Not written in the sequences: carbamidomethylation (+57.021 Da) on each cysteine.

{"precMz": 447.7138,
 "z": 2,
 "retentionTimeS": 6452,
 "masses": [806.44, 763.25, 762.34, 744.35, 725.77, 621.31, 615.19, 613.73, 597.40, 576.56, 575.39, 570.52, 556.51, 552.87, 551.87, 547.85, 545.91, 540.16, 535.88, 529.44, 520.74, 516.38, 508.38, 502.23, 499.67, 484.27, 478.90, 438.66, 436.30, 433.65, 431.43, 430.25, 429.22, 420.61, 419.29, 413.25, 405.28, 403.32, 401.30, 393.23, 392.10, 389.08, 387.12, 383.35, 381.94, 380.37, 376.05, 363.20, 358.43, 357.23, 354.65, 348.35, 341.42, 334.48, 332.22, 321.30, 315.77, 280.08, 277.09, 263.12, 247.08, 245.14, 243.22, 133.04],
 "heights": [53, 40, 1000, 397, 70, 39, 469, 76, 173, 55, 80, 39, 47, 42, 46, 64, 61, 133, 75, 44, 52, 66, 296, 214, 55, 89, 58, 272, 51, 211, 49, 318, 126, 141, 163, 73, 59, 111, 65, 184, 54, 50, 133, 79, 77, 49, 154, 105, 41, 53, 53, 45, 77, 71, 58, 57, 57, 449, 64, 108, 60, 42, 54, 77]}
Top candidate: EGSIDLFN (secure)
Mass error: -0.0 ppm
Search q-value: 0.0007
From protein: Large ribosomal subunit protein uL23 (rplW, A6QJ90)
Location: 84-91
Species: Staphylococcus aureus
Order not fixed by the main ion series: E1-S3
What each peak is: 133.04 y1, 263.12 y2-17, 280.08 y2, 387.12 b4, 393.23 y3, 438.66 precursor-18^2, 484.27 b5-18, 502.23 b5, 508.38 y4, 615.19 b6, 621.31 y5, 744.35 b7-18, 762.34 b7, 763.25 b7 isotope

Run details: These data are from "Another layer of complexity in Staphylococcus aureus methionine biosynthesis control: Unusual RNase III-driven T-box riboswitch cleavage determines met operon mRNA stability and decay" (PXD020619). The sample material stems from Staphylococcus aureus subsp. aureus str. Newman. Protein cleavage by trypsin. Fragmented by CID. Expect fragment mass errors of up to 0.5 m/z.